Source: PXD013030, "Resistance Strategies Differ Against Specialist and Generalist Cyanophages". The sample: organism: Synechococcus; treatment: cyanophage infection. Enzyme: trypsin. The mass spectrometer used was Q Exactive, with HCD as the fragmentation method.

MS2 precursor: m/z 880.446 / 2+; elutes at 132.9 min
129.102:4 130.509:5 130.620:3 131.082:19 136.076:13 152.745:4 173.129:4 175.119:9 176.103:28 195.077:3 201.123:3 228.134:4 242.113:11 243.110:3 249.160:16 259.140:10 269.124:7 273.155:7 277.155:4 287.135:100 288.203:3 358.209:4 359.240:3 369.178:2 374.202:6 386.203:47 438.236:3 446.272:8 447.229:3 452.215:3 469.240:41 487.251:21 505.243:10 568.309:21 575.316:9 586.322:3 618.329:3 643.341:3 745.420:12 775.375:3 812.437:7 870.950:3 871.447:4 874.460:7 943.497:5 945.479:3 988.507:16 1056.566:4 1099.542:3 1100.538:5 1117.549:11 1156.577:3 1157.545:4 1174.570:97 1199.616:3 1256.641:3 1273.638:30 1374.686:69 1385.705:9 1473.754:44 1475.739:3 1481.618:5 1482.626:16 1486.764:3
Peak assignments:
ion	m/z
y1 +R	175.119
y2 +L	288.203
y3 +A	359.240
y4 +S	446.272
y5 +E	575.316
y7 +GI	745.420
y8 +E	874.460
y9 +N	988.507
y10 +E	1117.549
y11 +G	1174.570
y12 +V	1273.638
y13 +T	1374.686
y14 +V	1473.754
b2 +[+57.0215]-TQ	287.135
b3 +V	386.203
b4 +T	487.251
b5 +V	586.322
b6 +G	643.341
y10-H2O	1099.542
y11-NH3	1157.545
b2-H2O	269.124
b3-NH3	369.178
b4-H2O	469.240
b5-H2O	568.309
a1	131.082
a2	259.140
a3	358.209
p-H2O^2+	871.447
internal VT-CO	173.129
internal VT	201.123
internal QV	228.134
Peptide candidates: {"[+57.0215]-TQVTVGENEGIESALR": "70%", "another sequence or form": "30%"}
Observed mass: 1758.877 Da